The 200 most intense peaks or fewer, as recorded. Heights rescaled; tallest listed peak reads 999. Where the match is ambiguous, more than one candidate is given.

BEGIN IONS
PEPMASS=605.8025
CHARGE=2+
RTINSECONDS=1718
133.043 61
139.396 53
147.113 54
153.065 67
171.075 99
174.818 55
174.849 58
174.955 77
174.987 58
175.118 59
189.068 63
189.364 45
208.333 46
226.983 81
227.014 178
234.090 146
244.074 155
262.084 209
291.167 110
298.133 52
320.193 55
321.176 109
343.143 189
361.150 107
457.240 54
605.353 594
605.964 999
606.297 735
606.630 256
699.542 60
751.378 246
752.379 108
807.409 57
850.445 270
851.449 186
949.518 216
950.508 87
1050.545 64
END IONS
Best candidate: C(cam)TVVSETISSK (confidence 99%)
Modified residues: carbamidomethylation on C1 | Molecular formula: C49H87N13O20S | Error: -0.5 ppm | Matched intensity: 34% | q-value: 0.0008 | Observed mass: 1209.590 Da | Order not shown by the fragments: C1-T2, S5-I8
Identified fragments:
- 133.043: a1
- 147.113: y1
- 234.090: a2
- 244.074: b2-H2O
- 262.084: b2
- 321.176: y3
- 343.143: b3-H2O
- 361.150: b3
- 751.378: y7
- 752.379: y7 iso1
- 850.445: y8
- 851.449: y8 iso1
- 949.518: y9

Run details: Material from Homo sapiens was analysed. Sample details: treatment: bait: KAT6A-TIF2 fusion. Enzymatic digestion was performed using trypsin. The instrument was Orbitrap Exploris 480, and the fragmentation method was HCD.